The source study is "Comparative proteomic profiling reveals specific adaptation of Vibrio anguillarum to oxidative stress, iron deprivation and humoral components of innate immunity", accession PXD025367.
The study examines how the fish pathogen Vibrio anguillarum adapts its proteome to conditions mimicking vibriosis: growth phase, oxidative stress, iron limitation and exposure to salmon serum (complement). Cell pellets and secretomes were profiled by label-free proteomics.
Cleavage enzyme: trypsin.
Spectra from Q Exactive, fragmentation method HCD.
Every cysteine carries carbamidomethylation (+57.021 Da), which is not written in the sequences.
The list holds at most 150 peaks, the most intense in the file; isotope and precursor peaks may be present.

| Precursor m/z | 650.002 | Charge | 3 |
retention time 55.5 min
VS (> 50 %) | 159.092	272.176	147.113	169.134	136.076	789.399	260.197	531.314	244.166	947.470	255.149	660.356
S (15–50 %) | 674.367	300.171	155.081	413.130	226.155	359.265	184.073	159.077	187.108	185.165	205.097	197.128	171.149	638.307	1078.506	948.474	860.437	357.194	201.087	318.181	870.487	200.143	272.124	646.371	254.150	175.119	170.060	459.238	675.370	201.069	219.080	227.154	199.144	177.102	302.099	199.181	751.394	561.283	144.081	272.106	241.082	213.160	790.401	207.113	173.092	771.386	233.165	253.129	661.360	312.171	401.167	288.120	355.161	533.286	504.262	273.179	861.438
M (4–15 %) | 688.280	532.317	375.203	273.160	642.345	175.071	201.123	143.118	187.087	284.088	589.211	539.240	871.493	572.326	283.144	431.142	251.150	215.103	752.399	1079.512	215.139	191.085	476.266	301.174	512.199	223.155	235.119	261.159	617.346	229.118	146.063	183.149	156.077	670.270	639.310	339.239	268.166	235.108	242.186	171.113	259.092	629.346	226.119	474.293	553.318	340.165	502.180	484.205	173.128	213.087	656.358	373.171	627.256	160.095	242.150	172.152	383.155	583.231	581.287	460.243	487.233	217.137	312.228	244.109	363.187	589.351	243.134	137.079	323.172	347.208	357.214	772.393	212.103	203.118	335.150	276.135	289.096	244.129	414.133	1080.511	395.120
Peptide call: WLGFLGPVMSAEEGDVIK, 99%
Mods: none
Calculated mass: 1946.9812 Da
Explained intensity: 44%
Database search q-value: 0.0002
Order not shown by the fragments: W1-L2, P7-V8
Peak labels:
147.113 → y1
260.197 → y2
359.265 → y3
474.293 → y4
531.314 → y5
660.356 → y6
789.399 → y7
860.437 → y8
947.470 → y9
1078.506 → y10
300.171 → b2
357.194 → b3
504.262 → b4
617.346 → b5
674.367 → b6
870.487 → b8
242.186 → y2-H2O
642.345 → y6-H2O
771.386 → y7-H2O
656.358 → b6-H2O
272.176 → a2
476.266 → a4
589.351 → a5
646.371 → a6
254.150 → int GPV
268.166 → int LGP
272.124 → int GDV
284.088 → int EGD-H2O
288.120 → int SAE
302.099 → int EGD
318.181 → int LGF
375.203 → int GFLG
401.167 → int EGDV
431.142 → int EEGD
159.092 → W immonium
160.095 → W immonium isotope
273.179 → a2 isotope
301.174 → b2 isotope
532.317 → y5 isotope
661.360 → y6 isotope
675.370 → b6 isotope
772.393 → y7-H2O isotope
790.401 → y7 isotope
861.438 → y8 isotope
871.493 → b8 isotope
948.474 → y9 isotope
1079.512 → y10 isotope
1080.511 → y10 2nd isotope